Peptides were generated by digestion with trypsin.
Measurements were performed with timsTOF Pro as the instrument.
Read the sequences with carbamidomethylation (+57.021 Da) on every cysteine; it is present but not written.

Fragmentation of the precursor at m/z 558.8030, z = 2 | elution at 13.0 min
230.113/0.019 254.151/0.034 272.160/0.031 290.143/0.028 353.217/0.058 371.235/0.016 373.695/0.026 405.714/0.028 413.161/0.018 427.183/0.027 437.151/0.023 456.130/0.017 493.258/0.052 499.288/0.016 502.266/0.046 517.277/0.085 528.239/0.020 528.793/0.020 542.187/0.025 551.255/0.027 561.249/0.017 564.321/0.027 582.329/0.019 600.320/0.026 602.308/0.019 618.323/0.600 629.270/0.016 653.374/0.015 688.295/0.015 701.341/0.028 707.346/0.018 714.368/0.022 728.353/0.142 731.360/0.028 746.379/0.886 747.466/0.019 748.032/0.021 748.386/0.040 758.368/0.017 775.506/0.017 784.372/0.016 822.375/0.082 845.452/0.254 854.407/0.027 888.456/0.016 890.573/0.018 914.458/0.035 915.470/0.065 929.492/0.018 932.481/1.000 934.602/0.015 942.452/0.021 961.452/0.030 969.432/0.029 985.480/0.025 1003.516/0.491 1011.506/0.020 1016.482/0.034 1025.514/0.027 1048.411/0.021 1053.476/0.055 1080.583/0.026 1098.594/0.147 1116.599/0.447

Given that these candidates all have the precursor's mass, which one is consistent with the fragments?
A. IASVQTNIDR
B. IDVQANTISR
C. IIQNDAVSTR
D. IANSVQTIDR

Choice A, IASVQTNIDR. The counts of b and y ions that match are 13 for A, 2 for B, 2 for C and 5 for D.

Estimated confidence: high
Explained peaks:
m/z 230.113: int. QT
m/z 254.151: b3-H2O+
m/z 272.160: b3+
m/z 290.143: y2+
m/z 353.217: b4-H2O+
m/z 371.235: b4+
m/z 373.695: y6++
m/z 493.258: y9-H2O++
m/z 499.288: b5+
m/z 502.266: y9++
m/z 517.277: y4+
m/z 582.329: b6-H2O+
m/z 600.320: y5-H2O+
m/z 618.323: y5+
m/z 714.368: b7+
m/z 746.379: y6+
m/z 845.452: y7+
m/z 914.458: y8-H2O+
m/z 915.470: y8-NH3+
m/z 932.481: y8+
m/z 1003.516: y9+
m/z 1116.599: p+